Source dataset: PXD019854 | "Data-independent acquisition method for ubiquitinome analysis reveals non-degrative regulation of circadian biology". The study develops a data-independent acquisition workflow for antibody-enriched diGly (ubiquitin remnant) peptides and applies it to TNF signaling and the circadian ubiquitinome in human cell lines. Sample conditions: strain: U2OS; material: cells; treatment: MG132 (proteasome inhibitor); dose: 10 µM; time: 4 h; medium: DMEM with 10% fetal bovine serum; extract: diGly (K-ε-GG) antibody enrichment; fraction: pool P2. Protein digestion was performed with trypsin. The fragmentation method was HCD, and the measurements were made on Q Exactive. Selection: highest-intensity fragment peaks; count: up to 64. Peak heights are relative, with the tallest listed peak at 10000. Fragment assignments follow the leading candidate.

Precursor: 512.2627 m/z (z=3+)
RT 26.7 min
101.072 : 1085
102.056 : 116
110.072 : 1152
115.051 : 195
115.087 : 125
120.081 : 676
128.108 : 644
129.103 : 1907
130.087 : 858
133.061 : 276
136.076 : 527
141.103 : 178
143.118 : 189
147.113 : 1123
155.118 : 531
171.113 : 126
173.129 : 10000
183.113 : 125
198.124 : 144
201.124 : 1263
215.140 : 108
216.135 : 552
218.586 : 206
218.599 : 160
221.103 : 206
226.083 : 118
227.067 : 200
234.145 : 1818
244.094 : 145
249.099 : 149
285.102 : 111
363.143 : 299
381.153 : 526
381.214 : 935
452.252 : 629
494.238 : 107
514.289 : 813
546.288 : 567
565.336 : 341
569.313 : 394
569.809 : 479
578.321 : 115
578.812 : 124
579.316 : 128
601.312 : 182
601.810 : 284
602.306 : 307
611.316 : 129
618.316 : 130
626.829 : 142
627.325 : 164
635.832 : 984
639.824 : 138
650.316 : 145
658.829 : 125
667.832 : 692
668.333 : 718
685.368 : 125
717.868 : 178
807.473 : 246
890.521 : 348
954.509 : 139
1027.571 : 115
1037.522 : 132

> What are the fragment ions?
Imm-Q (101.072), Imm-H (110.072), Imm-F (120.081), y1-H2O (129.103), y1-NH3 (130.087), y1 (147.113), a2 (173.129), b2-H2O (183.113), b2 (201.124), y2-H2O (216.135), y2 (234.145), internal-DQ (244.094), internal-HM(ox) (285.102), internal-DQH (381.153), y3 (381.214), y4 (452.252), y8-CH4SO++ (514.289), y8++ (546.288), y5 (565.336), y9-H2O++ (601.312), y9-NH3++ (601.810), y9-NH3++ M+1 (602.306), y10-CH4SO++ (635.832), y10-H2O++ (658.829), y10++ (667.832), y10++ M+1 (668.333), y6 (807.473), y7 (954.509), y8-CH4SO (1027.571)

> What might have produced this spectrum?
* TVDQHM(ox)K(gg)LAFSK 0.99

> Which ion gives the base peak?
Ion a2 is the peak at m/z 173.129: the first 2 residues (TV), charge 1+, minus CO.